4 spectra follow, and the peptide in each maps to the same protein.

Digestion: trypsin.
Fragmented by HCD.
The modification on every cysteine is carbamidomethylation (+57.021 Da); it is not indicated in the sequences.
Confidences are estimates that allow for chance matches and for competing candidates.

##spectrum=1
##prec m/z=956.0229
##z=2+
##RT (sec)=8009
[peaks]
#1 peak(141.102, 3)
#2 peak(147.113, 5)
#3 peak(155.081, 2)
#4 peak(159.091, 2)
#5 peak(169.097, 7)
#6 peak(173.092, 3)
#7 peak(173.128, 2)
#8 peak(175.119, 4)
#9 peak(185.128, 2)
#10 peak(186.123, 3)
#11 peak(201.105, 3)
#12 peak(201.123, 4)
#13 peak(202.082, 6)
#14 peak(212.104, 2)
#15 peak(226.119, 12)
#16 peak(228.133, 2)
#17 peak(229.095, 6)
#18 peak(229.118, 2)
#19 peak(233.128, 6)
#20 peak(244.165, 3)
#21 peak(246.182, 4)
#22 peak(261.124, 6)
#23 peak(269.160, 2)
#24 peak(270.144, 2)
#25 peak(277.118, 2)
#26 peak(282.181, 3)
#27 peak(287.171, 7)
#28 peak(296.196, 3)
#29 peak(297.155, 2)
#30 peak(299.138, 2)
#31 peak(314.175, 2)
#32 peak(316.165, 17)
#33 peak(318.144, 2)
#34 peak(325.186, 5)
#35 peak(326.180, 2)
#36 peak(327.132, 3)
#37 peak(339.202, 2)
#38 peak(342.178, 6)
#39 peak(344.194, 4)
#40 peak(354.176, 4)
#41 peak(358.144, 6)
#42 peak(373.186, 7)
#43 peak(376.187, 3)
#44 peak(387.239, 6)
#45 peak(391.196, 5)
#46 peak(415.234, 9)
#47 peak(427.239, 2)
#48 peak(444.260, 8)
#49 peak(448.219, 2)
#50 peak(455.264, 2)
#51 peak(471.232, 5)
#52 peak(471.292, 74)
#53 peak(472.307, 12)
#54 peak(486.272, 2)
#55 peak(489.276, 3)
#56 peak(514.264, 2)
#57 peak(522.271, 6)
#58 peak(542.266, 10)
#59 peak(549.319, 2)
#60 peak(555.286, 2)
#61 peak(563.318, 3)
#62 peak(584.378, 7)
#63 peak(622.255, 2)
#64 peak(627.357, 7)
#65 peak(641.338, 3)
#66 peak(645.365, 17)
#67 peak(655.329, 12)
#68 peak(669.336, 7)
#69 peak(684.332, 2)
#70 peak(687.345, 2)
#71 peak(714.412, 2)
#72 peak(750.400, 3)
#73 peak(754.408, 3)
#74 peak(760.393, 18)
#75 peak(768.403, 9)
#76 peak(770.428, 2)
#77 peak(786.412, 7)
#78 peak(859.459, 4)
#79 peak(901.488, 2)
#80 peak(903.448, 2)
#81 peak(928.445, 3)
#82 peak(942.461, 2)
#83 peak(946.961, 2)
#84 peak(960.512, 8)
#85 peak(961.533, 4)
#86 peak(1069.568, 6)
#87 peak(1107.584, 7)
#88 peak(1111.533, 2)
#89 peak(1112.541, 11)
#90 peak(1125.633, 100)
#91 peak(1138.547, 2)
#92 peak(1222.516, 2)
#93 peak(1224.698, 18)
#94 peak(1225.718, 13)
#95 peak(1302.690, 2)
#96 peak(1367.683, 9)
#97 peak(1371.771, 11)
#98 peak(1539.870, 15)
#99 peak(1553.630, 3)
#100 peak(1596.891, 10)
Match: GGSLGPAFVPMELALPQVK, probability 0.99
Explained peaks: 1125.633 (y_10), 471.292 (y_4), 1224.698 (y_11), 316.165 (internal-PAF), 1539.870 (y_14), 226.119 (internal-PQ), 1371.771 (y_12), 1596.891 (y_15), 542.266 (internal-PMELA), 415.234 (internal-PAFV), 768.403 (b_9-H2O), 584.378 (y_5), 669.336 (b_8-H2O), 169.097 (internal-PA), 373.186 (internal-GPAF), 786.412 (b_9), 522.271 (b_7-H2O), 358.144 (internal-PME), 202.082 (b_3), 325.186 (internal-PQV), 147.113 (y_1), 344.194 (internal-FVP), 201.123 (internal-SL), 354.176 (b_5-H2O), 246.182 (y_2), 141.102 (internal-PA-CO), 563.318 (y_10 2+), 282.181 (internal-ALP), 228.133 (internal-QV), 339.202 (internal-LPQ), 687.345 (b_8), 770.428 (y_14 2+), 155.081 (internal-GP), 173.128 (internal-SL-CO), 185.128 (internal-LA), 297.155 (b_4-H2O)

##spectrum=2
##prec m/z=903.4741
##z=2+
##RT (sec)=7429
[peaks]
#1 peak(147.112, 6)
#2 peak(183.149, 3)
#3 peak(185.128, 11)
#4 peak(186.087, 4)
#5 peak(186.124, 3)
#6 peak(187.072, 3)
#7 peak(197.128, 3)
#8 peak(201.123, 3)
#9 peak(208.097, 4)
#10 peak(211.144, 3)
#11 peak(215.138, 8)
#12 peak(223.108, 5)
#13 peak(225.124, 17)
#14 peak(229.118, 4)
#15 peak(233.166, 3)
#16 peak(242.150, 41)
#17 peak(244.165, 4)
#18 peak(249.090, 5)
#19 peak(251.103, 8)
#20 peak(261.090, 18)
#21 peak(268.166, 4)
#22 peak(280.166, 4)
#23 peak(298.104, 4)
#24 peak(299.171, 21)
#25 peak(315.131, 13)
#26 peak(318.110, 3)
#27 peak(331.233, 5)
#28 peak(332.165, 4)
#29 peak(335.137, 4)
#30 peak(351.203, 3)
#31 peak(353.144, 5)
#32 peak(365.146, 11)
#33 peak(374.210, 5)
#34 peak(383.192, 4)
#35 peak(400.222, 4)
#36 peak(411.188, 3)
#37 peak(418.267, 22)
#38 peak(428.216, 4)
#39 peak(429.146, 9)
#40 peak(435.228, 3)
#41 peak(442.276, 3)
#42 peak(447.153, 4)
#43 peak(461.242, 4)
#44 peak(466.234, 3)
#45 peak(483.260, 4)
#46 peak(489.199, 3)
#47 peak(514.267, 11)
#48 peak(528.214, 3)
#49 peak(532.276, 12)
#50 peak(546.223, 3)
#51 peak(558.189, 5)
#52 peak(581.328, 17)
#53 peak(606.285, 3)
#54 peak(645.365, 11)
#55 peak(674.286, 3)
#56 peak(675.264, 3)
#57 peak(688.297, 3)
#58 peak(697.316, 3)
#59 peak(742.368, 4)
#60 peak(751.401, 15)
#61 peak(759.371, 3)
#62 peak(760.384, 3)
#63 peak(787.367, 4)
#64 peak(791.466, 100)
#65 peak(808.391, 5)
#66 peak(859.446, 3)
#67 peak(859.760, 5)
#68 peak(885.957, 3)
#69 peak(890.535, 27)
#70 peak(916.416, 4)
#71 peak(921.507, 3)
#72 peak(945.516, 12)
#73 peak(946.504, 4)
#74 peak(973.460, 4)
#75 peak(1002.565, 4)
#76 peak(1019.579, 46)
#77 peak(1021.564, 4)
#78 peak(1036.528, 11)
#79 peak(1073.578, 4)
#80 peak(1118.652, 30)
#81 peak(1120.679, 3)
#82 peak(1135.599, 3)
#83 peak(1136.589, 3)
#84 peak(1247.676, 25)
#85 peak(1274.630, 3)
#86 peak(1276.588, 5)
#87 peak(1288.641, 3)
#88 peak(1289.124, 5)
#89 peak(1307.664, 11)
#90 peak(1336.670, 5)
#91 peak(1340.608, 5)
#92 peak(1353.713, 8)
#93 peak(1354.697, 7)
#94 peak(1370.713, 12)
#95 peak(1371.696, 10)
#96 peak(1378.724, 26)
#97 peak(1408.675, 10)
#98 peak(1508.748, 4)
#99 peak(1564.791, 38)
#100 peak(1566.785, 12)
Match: LQGEMEVEVPIYSAIK, probability 0.99
Explained peaks: 791.466 (y_7), 1019.579 (y_9), 242.150 (b_2), 1564.791 (y_14), 1118.652 (y_10), 890.535 (y_8), 1378.724 (y_12), 1247.676 (y_11), 418.267 (y_4), 299.171 (b_3), 261.090 (internal-EM), 581.328 (y_5), 225.124 (b_2-NH3), 315.131 (internal-QGE), 532.276 (internal-PIYSA), 645.365 (internal-PIYSAI), 185.128 (internal-AI), 251.103 (internal-YS), 147.112 (y_1), 374.210 (internal-PIY), 223.108 (internal-YS-CO), 331.233 (y_3), 447.153 (internal-GEME), 428.216 (b_4), 461.242 (internal-PIYS), 400.222 (a_4), 186.087 (internal-QG), 916.416 (b_8), 229.118 (internal-EV), 787.367 (b_7), 318.110 (internal-GEM), 489.199 (internal-EMEV), 211.144 (internal-PI), 759.371 (a_7), 201.123 (internal-EV-CO), 183.149 (internal-PI-CO), 411.188 (b_4-NH3), 688.297 (b_6), 187.072 (internal-GE), 197.128 (internal-VP)

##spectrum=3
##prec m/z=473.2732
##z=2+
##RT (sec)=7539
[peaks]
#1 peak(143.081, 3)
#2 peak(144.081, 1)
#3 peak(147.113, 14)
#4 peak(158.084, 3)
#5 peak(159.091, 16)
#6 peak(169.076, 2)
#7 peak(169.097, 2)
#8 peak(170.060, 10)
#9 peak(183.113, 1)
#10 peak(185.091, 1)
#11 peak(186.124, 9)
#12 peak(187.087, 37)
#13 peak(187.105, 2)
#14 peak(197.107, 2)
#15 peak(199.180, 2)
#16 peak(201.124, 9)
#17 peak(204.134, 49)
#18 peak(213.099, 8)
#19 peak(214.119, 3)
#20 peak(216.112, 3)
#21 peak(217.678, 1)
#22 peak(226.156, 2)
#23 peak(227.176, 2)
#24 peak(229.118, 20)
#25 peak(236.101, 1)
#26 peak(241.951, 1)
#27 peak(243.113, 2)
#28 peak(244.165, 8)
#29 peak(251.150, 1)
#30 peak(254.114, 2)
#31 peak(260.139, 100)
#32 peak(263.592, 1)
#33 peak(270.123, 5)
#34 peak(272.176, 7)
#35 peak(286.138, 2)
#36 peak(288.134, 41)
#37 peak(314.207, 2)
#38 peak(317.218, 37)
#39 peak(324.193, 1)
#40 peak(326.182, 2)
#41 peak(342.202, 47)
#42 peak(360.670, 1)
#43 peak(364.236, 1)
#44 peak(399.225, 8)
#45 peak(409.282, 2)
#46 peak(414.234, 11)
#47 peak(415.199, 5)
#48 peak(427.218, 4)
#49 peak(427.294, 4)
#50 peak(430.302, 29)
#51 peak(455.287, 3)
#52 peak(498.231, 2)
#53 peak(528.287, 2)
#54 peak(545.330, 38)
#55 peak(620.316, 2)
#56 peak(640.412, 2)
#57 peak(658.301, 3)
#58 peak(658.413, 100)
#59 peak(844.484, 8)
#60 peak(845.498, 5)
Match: TWIDLLGK, probability 0.99
Explained peaks: 260.139 (a_2), 658.413 (y_6), 204.134 (y_2), 342.202 (internal-IDL), 288.134 (b_2), 545.330 (y_5), 317.218 (y_3), 430.302 (y_4), 229.118 (internal-ID), 159.091 (Imm-W), 147.113 (y_1), 414.234 (y_7-NH3 2+), 186.124 (y_2-H2O), 201.124 (internal-ID-CO), 844.484 (y_7), 399.225 (internal-DLLG), 415.199 (internal-WID), 270.123 (b_2-H2O), 455.287 (internal-IDLL), 199.180 (internal-LL-CO), 187.105 (y_2-NH3), 227.176 (internal-LL), 498.231 (b_4-H2O)

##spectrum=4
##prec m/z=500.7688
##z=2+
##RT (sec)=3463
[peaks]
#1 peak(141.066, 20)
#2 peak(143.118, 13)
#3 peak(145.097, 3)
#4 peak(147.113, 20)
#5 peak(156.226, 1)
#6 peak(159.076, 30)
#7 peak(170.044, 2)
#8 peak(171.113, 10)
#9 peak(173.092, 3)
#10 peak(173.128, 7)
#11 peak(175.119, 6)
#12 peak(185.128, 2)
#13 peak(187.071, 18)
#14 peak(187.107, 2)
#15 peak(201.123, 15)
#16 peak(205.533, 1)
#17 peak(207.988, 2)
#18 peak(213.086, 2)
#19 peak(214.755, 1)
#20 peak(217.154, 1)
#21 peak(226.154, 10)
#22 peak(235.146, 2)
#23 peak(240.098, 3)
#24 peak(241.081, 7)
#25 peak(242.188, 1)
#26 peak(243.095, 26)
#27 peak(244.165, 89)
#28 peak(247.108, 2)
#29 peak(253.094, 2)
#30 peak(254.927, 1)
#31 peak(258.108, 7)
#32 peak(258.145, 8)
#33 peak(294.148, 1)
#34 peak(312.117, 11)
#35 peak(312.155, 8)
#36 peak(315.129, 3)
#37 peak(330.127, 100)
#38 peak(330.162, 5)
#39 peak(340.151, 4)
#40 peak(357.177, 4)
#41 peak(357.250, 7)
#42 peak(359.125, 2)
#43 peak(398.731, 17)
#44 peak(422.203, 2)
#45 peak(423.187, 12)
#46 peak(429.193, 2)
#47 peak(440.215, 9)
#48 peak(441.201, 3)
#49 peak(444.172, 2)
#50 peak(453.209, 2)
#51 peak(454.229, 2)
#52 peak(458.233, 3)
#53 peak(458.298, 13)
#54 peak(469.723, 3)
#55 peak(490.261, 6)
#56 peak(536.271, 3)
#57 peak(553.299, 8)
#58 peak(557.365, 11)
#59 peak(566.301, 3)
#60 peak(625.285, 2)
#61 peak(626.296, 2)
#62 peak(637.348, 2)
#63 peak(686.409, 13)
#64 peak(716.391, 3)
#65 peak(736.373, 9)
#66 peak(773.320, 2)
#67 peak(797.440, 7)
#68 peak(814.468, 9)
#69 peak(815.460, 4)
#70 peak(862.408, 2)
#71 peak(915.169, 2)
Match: GEQEVTIPK, probability 0.99
Explained peaks: 244.165 (y_2), 159.076 (a_2), 147.113 (y_1), 187.071 (b_2), 398.731 (y_7-H2O 2+), 458.298 (y_4), 686.409 (y_6), 557.365 (y_5), 226.154 (y_2-H2O), 814.468 (y_7), 797.440 (y_7-NH3), 357.250 (y_3), 357.177 (internal-QEV), 315.129 (b_3), 444.172 (b_4)

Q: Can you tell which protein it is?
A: tRNA pseudouridine synthase B (truB, Q6MMS4, Bdellovibrio bacteriovorus).

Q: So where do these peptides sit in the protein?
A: LQGEMEVEVPIYSAIK (112-127), GEQEVTIPK (139-147), TWIDLLGK (179-186), GGSLGPAFVPMELALPQVK (222-240).

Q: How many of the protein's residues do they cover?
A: 17% of the protein: 52 of 308 residues.